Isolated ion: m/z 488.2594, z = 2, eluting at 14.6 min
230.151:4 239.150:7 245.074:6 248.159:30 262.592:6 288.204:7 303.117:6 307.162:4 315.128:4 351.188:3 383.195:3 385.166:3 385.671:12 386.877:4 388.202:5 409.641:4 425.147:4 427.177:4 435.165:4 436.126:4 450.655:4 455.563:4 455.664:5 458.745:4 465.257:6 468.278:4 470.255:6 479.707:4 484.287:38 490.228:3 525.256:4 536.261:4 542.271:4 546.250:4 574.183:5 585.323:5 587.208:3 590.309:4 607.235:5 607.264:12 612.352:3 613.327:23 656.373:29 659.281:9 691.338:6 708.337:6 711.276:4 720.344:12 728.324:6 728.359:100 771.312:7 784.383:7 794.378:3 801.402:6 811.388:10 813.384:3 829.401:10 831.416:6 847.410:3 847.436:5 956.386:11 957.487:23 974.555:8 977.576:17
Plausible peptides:
  VRLDEDTK, probability 0.99
Mods: none; Formula: C40H70N12O16; Calculated monoisotopic mass: 974.5033 Da; Mass error: +1.0 ppm; Share of listed intensity explained: 44%; Bond coverage: 6 of 7; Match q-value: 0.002; From protein: Membrane alanine aminopeptidase (CCNA_01202, A0A0H3C5Y0); Organism: Caulobacter vibrioides; Measured neutral mass: 974.504 Da; Cleavage: one end was not made by the enzyme; Stretches of unproven order: V1-R2
Ions assigned:
y2-H2O	230.151
b2-NH3	239.150
DE internal	245.074
y2	248.159
b4	484.287
y5	607.264
b5	613.327
y6	720.344
b6	728.359
b7-H2O	811.388
b7	829.401

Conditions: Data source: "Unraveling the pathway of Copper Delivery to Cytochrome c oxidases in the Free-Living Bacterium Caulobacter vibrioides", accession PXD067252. Taxon: Caulobacter vibrioides NA1000. The sample was digested using trypsin. Instrument | timsTOF Pro.